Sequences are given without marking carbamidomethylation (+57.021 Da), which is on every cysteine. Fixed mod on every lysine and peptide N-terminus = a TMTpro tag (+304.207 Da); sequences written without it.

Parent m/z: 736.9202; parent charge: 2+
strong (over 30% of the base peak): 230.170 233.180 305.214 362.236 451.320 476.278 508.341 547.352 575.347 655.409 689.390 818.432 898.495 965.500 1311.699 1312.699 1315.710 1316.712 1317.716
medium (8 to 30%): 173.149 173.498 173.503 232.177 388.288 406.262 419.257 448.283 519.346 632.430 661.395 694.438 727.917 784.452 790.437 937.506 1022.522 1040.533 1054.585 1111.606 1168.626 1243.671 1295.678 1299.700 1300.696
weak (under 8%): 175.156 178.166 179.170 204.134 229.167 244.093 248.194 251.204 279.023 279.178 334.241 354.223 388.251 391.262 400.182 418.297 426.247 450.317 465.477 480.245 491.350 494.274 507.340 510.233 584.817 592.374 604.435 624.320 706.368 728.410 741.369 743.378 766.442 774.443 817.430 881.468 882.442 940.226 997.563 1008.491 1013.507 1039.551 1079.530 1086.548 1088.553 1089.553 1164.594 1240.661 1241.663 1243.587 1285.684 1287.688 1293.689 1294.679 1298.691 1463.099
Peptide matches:
  GGGVNEFGK - 99%
PTMs: only the fixed ones
Elemental formula: C53[13C]14H107N13[15N]4O19
Theoretical neutral mass: 1471.8280 Da
Intensity explained: 50%
Residues whose order the peaks leave open: none
Fragment ions:
508.341 y2
818.432 b6
655.409 y3
689.390 b5
305.214 cleaved tag
476.278 b3
575.347 b4
451.320 y1
965.500 b7
362.236 b1
547.352 a4
898.495 y5
784.452 y4
790.437 a6
937.506 a7
419.257 b2
1022.522 b8
1111.606 y8
1054.585 y7
661.395 a5
727.917 parent-H2O(2+)
448.283 a3
766.442 y4-H2O
881.468 y5-NH3
997.563 y6
728.410 parent-NH3(2+)
334.241 a1
244.093 internal-NE
391.262 a2
400.182 internal-GVNE

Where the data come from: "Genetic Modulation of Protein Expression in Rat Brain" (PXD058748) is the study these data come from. Organism(s): Rattus norvegicus. Recorded for this sample: material: whole brain. The sample was digested using trypsin. Which instrument and fragmentation? Orbitrap Fusion and HCD.